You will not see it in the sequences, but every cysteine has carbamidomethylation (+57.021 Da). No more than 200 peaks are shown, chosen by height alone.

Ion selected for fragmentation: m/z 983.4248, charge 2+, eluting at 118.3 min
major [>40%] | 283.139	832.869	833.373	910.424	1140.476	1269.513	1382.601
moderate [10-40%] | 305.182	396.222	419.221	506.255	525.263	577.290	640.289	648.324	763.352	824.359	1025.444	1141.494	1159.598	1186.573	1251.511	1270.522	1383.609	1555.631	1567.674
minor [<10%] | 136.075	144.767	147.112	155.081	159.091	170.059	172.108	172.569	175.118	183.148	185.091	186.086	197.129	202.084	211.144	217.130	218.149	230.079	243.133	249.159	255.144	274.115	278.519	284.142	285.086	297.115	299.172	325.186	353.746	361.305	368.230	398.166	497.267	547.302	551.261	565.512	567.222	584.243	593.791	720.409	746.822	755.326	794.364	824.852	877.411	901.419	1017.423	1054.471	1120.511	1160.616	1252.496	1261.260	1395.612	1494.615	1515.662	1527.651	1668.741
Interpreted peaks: 147.112: y(1) | 218.149: y(2) | 305.182: y(3) | 419.221: y(4) | 506.255: y(5) | 577.290: y(6) | 648.324: y(7) | 763.352: y(8) | 910.424: y(9) | 1025.444: y(10) | 1140.476: y(11) | 1269.513: y(12) | 1382.601: y(13) | 1567.674: y(15) | 832.869: y(16) 2+ | 584.243: b(5) | 1251.511: y(12)-H2O | 1252.496: y(12)-NH3 | 746.822: y(14)-H2O 2+ | 824.359: y(16)-NH3 2+ | 567.222: b(5)-NH3 | 274.115: a(2) | 155.081: PG internal | 186.086: GQ internal | 243.133: IE internal | 283.139: PGQ internal | 299.172: GQI internal | 396.222: PGQI internal | 398.166: DPGQ internal | 525.263: PGQIE internal | 640.289: PGQIED internal | 159.091: imm(W) | 284.142: PGQ internal iso1 | 833.373: y(16) 2+ iso1 | 1270.522: y(12) iso1 | 1383.609: y(13) iso1
Peptide candidates:
  WDPGQIEDDFDAASNSAK (99%)
Chemical formula: C84H120N22O33
Stretches of unproven order: W1-D2, G4-Q5

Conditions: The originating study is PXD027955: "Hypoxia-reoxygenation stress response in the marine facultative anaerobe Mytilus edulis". Source organism: Mytilus edulis. Recorded for this sample: material: digestive gland mitochondria; extract: phosphoprotein enrichment; treatment: hypoxia-reoxygenation (10 min anoxia, 15 min reoxygenation). Cleavage enzyme: trypsin. Instrument = Q Exactive.